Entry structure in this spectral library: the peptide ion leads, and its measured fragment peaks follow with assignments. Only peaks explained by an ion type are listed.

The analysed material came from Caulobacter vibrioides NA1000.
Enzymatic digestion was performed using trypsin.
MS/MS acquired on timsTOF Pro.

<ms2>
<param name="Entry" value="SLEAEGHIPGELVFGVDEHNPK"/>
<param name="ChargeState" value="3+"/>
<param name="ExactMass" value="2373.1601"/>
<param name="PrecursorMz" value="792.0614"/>
<mass_to_charge>215.141 243.132 252.109 397.209 495.262 521.752 608.297 624.311 724.330 739.335 809.408 837.405 895.429 934.456 1042.496 1079.025 1120.529 1141.568 1233.607 1234.609 1332.682 1537.771 1787.919 1844.924 2045.001 2131.003 2174.041 2374.160</mass_to_charge>
<i>0.04 0.05 0.04 0.06 0.04 0.28 0.04 0.07 0.07 0.12 0.10 0.41 0.48 0.05 0.48 0.03 0.52 0.21 0.20 0.30 0.07 0.09 0.05 0.16 0.19 0.09 0.08 1.00</i>
<ion>"int. LE-CO" "int. LE" "int. HN" "int. IPGE" "y4+" "y9++" "b12-H2O++" "y5+" "b7+" "y6+" "b16-H2O++" "b8+" "y8+" "b9+" "y9+" "y20-NH3++" "b11+" "y10+" "b12+" "b12+ M+1" "b13+" "y14+" "y16+" "y17+" "y19+" "b20+" "y20+" "prec+"</ion>
</ms2>
Assignment confidence: confident, 99%

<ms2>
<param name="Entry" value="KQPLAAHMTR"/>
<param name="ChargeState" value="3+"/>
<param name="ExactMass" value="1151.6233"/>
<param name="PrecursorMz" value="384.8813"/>
<mass_to_charge>257.158 335.166 390.177 407.205 527.240 544.263 615.296 686.340 799.431</mass_to_charge>
<i>0.10 0.06 0.13 0.39 0.06 0.21 0.10 1.00 0.14</i>
<ion>"b2+" "y6-NH3++" "y3-NH3+" "y3+" "y4-NH3+" "y4+" "y5+" "y6+" "y7+"</ion>
</ms2>
Assignment confidence: confident, 99%